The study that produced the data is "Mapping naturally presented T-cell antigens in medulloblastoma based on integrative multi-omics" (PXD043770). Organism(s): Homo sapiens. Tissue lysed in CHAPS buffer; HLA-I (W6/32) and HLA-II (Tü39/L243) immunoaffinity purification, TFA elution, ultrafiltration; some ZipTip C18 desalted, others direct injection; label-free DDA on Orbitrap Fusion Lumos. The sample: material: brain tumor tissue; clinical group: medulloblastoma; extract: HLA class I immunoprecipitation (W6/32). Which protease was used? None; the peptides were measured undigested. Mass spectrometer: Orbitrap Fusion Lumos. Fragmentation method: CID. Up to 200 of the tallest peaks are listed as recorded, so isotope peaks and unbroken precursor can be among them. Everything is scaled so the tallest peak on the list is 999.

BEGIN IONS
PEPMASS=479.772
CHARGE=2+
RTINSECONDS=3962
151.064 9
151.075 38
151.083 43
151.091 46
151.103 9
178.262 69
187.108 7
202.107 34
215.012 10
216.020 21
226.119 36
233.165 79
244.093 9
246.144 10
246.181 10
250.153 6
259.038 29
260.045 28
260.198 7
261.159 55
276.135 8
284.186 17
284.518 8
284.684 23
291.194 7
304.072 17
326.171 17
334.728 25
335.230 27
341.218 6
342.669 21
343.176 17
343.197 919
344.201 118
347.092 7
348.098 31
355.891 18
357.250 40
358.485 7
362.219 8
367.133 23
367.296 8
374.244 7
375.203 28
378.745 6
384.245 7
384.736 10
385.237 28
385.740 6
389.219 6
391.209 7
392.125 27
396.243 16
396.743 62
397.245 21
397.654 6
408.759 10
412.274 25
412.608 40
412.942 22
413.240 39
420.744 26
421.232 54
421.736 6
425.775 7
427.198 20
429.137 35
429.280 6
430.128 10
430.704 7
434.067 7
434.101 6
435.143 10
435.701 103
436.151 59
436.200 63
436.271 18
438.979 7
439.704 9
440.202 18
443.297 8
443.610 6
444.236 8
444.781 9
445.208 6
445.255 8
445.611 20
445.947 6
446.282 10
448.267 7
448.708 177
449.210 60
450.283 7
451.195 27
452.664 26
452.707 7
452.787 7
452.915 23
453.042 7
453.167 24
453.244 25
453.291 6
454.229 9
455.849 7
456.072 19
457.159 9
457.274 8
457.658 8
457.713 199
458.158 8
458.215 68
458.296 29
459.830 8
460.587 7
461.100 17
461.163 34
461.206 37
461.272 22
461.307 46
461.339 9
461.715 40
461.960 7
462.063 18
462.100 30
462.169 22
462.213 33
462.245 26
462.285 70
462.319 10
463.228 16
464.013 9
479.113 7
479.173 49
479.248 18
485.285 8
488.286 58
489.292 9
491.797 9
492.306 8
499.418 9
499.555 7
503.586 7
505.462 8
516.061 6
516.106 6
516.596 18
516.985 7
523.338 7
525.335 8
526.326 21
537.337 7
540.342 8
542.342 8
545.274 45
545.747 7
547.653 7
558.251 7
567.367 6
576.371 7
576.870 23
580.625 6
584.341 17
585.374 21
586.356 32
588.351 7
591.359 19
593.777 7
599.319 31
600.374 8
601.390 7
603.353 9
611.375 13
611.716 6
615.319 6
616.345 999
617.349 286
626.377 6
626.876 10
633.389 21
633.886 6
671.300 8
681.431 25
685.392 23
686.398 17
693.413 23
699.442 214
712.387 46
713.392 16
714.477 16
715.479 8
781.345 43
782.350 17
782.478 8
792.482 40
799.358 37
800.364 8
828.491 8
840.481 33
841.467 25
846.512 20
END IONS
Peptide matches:
1) FQVLQPQV - good
PTMs: none; Molecular formula: C45H71N11O12; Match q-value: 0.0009; Protein match: Sterol regulatory element-binding protein 2 (SREBF2, Q12772); Location: 178-185; Taxon: Homo sapiens; Measured neutral mass: 957.529 Da
Ion assignments:
m/z 226.119: int. QP
m/z 246.144: y2
m/z 276.135: b2
m/z 326.171: y3-NH3
m/z 341.218: int. QVL
m/z 343.197: y3
m/z 344.201: y3 isotope
m/z 375.203: b3
m/z 453.244: y4-H2O
m/z 454.229: y4-NH3
m/z 488.286: b4
m/z 489.292: b4 isotope
m/z 584.341: y5
m/z 588.351: a5
m/z 599.319: b5-NH3
m/z 616.345: b5
m/z 617.349: b5 isotope